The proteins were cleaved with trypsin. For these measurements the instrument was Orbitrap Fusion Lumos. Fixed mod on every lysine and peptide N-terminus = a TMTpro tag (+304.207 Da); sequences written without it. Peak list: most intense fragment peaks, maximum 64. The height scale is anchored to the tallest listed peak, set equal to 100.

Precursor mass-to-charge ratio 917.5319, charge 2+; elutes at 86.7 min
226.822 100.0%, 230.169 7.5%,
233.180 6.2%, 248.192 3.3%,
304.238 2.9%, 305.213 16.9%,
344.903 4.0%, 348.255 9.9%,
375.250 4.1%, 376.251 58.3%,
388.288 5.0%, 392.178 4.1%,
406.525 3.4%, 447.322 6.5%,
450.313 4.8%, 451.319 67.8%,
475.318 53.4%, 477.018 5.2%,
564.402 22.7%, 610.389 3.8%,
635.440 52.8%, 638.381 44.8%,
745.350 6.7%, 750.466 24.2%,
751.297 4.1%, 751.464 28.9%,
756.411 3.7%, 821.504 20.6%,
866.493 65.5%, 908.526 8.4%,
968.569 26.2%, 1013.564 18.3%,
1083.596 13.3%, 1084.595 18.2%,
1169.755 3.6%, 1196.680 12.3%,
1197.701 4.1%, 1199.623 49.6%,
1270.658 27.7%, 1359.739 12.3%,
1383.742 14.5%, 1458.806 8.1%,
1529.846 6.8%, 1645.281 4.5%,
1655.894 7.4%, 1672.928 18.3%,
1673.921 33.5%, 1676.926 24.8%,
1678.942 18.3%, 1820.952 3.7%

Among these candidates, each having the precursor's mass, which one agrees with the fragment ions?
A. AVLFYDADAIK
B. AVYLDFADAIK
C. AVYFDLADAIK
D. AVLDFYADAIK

B fits best.

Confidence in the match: 99%
Labelled peaks: 305.213 -> cleaved tag, 348.255 -> a1+, 376.251 -> b1+, 392.178 -> int(YLD), 447.322 -> a2+, 451.319 -> y1+, 475.318 -> b2+, 564.402 -> y2+, 610.389 -> a3+, 635.440 -> y3+, 638.381 -> b3+, 750.466 -> y4+, 751.464 -> b4+, 821.504 -> y5+, 866.493 -> b5+, 908.526 -> precursor-H2O++, 968.569 -> y6+, 1013.564 -> b6+, 1083.596 -> y7+, 1084.595 -> b7+, 1196.680 -> y8+, 1199.623 -> b8+, 1270.658 -> b9+, 1359.739 -> y9+, 1383.742 -> b10+, 1458.806 -> y10+